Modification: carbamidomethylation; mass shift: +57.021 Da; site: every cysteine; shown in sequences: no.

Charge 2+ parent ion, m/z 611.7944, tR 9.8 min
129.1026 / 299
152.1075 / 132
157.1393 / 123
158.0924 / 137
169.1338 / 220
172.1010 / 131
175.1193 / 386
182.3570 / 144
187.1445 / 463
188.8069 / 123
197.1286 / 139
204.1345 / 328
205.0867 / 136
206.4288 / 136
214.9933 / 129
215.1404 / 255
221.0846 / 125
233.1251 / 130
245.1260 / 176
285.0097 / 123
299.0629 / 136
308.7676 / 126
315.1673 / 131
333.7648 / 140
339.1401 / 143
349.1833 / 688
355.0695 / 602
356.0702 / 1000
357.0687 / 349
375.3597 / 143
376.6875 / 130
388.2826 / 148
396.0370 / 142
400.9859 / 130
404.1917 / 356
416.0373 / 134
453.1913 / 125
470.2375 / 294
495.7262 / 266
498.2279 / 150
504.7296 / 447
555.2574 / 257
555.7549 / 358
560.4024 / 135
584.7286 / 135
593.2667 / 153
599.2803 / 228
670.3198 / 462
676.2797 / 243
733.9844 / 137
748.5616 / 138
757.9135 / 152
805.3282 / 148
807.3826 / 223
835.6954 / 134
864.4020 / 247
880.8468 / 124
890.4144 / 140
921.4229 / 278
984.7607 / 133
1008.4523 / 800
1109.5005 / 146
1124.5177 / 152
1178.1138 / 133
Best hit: LTSGGHAEHEGK 99%
Error: +0.4 ppm
Intensity explained: 40%
Cleavages seen: 10 of 11
Protein: Cysteine-rich protein 1 (CRIP1, P50238)
Location: 38-49
Organism: Homo sapiens
Measured neutral mass: 1221.574 Da
Order not fixed by the main ion series: G11-K12
Annotation: 204.1345 is y2, 470.2375 is y4, 599.2803 is y5, 670.3198 is y6, 807.3826 is y7, 404.1917 is y7++, 864.4020 is y8, 921.4229 is y9, 1008.4523 is y10, 504.7296 is y10++, 1109.5005 is y11, 555.2574 is y11++, 215.1404 is b2, 890.4144 is b9, 129.1026 is y1-H2O, 315.1673 is y3-H2O, 495.7262 is y10-H2O++, 197.1286 is b2-H2O, 187.1445 is a2, 339.1401 is int. SGGH

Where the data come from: Species: Homo sapiens. The sample: clinical group: histologically normal; time: adult; material: CD4+ T cells; extract: basic reversed-phase peptide fractionation; method: basic reversed-phase fractionation, LTQ Orbitrap Elite; fraction: 05. Acquired with HCD fragmentation.